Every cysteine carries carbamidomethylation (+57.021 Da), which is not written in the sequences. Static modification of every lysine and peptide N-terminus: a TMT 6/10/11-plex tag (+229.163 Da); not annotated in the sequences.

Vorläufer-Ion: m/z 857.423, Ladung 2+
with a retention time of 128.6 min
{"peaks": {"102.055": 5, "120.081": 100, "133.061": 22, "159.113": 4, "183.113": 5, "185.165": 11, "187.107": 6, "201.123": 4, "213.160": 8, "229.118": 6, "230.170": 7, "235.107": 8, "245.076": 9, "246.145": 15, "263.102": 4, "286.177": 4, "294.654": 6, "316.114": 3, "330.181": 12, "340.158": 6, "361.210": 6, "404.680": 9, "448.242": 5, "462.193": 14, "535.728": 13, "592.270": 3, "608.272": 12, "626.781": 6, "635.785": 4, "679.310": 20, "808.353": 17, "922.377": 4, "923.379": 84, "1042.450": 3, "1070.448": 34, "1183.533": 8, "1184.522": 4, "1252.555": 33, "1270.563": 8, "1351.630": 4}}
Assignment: MSCAEDFLSVVLN, 99%
Modifications: only the fixed ones; Elemental formula: C71[13C]4H121N16[15N]O24S2; Theoretical neutral mass: 1712.8316 Da; Intensity explained: 85%; Bond coverage: 11 of 12; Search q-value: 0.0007; Protein: Albumin (ALB, P49822); Protein positions: 470-482; Organism: Canis lupus; Neutral mass: 1712.831 Da; Cleavage: one end was not made by the enzyme
Annotated peaks: {"133.061": "y1", "246.145": "y2", "361.210": "b1", "448.242": "b2", "608.272": "b3", "679.310": "b4", "808.353": "b5", "923.379": "b6", "1070.448": "b7", "1183.533": "b8", "1270.563": "b9", "229.118": "y2-17", "1252.555": "b9-18", "1351.630": "b10-18", "1042.450": "a7", "159.113": "int SV-28", "183.113": "int LS-18", "185.165": "int VL-28", "187.107": "int SV", "201.123": "int LS", "213.160": "int VL", "235.107": "int DF-28", "245.076": "int ED", "263.102": "int DF", "286.177": "int SVV", "316.114": "int AED", "102.055": "Imm-E", "120.081": "Imm-F", "230.170": "whole tag"}

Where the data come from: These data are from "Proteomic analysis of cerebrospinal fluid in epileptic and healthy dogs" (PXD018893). This one is from Canis lupus familiaris. Cerebrospinal fluid proteomes of healthy dogs, dogs with idiopathic epilepsy with or without antiepileptic medication, and dogs with seizures due to structural brain abnormalities were compared. Individual samples were TMT-labelled and multiplexed with a pooled internal standard. Sample conditions: material: cerebrospinal fluid. Enzymatic digestion was performed using trypsin. MS instrument: Q Exactive Plus.